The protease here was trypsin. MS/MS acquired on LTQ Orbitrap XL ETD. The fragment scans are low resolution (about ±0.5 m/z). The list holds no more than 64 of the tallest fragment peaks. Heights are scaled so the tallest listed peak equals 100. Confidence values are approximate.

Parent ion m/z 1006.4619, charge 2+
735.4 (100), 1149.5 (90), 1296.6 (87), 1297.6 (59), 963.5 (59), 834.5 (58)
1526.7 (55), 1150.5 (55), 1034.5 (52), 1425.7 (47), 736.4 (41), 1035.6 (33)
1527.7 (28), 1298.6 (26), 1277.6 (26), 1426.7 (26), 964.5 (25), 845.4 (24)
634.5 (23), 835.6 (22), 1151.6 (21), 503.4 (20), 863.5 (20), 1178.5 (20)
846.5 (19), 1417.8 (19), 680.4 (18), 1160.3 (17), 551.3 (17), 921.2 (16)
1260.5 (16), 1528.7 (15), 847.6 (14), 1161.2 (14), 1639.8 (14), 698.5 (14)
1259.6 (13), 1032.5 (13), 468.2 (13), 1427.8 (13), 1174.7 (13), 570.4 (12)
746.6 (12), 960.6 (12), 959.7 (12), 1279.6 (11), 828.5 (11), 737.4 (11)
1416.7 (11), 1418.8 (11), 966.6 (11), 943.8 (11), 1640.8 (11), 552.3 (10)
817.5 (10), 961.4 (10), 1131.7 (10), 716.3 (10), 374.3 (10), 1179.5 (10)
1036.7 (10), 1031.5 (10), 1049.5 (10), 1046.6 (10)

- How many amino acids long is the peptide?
  17 residues in total.

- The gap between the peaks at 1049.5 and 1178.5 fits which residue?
  Delta = 129.0; match: glutamate (E) (residue mass 129.0).

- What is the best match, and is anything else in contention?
  ENELTEFDAEVTMENLK
Certainty: confident, 99%

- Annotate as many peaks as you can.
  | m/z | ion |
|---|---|
| 374.3 | y3+ |
| 468.2 | b4-H2O+ |
| 503.4 | y4+ |
| 570.4 | b5-NH3+ |
| 634.5 | y5+ |
| 716.3 | b6+ |
| 735.4 | y6+ |
| 736.4 | y6+ M+1 |
| 817.5 | y7-NH3+ |
| 834.5 | y7+ |
| 835.6 | y7+ M+1 |
| 845.4 | b7-H2O+ |
| 863.5 | b7+ |
| 963.5 | y8+ |
| 964.5 | y8+ M+1 |
| 1031.5 | b9-H2O+ |
| 1032.5 | b9-NH3+ |
| 1034.5 | y9+ |
| 1035.6 | y9+ M+1 |
| 1049.5 | b9+ |
| 1149.5 | y10+ |
| 1150.5 | y10+ M+1 |
| 1178.5 | b10+ |
| 1179.5 | b10+ M+1 |
| 1259.6 | b11-H2O+ |
| 1260.5 | b11-NH3+ |
| 1277.6 | b11+ |
| 1296.6 | y11+ |
| 1297.6 | y11+ M+1 |
| 1425.7 | y12+ |
| 1426.7 | y12+ M+1 |
| 1526.7 | y13+ |
| 1527.7 | y13+ M+1 |
| 1639.8 | y14+ |
| 1640.8 | y14+ M+1 |

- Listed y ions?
  y3, y4, y5, y6, y7, y8, y9, y10, y11, y12, y13 and y14.

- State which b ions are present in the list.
  b6, b7, b9, b10 and b11.

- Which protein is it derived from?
  Uncharacterized protein (TCDM_02643, V5BQQ6), residues 47 to 63.